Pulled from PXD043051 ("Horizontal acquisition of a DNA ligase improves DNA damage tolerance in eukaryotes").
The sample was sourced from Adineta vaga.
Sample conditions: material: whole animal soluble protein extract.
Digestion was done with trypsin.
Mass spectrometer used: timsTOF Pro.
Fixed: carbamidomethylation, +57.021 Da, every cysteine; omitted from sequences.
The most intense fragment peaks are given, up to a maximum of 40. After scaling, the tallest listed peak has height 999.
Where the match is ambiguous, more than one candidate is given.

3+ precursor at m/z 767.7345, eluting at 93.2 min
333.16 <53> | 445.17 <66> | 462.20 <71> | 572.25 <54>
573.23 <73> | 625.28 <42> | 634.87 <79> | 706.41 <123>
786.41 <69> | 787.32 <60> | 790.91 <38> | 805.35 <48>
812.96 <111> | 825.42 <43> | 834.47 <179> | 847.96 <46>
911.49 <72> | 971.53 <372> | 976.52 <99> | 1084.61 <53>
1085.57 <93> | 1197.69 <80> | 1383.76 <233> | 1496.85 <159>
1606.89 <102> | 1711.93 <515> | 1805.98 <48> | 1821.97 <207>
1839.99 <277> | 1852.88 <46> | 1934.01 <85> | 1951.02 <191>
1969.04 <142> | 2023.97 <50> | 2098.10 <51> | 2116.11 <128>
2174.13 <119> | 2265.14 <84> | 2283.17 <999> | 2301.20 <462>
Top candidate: QGFEQSQIDALLHQFEIGIK (prob. 0.99)
Elemental formula: C104H161N27O32
Calculated monoisotopic mass: 2300.1801 Da
Precursor mass error: +0.7 ppm
Share of listed intensity explained: 70%
Cleavages seen: 13 of 19
Neutral mass: 2300.182 Da
Order taken from the database: Q1-G2, F15-K20
Ion assignments:
333.16 <53> b3+ | 445.17 <66> b4-NH3+ | 462.20 <71> b4+ | 572.25 <54> b5-H2O+
573.23 <73> b5-NH3+ | 625.28 <42> ? | 634.87 <79> y11++ | 706.41 <123> y6+
786.41 <69> ? | 787.32 <60> ? | 790.91 <38> ? | 805.35 <48> b7+
812.96 <111> y14++ | 825.42 <43> ? | 834.47 <179> y7+ | 847.96 <46> y15-NH3++
911.49 <72> y16-H2O++ | 971.53 <372> y8+ | 976.52 <99> y17-NH3++ | 1084.61 <53> y9+
1085.57 <93> ? | 1197.69 <80> y10+ | 1383.76 <233> y12+ | 1496.85 <159> y13+
1606.89 <102> y14-H2O+ | 1711.93 <515> y15+ | 1805.98 <48> ? | 1821.97 <207> y16-H2O+
1839.99 <277> y16+ | 1852.88 <46> ? | 1934.01 <85> ? | 1951.02 <191> y17-H2O+
1969.04 <142> y17+ | 2023.97 <50> b18-H2O+ | 2098.10 <51> y18-H2O+ | 2116.11 <128> y18+
2174.13 <119> ? | 2265.14 <84> ? | 2283.17 <999> ? | 2301.20 <462> precursor+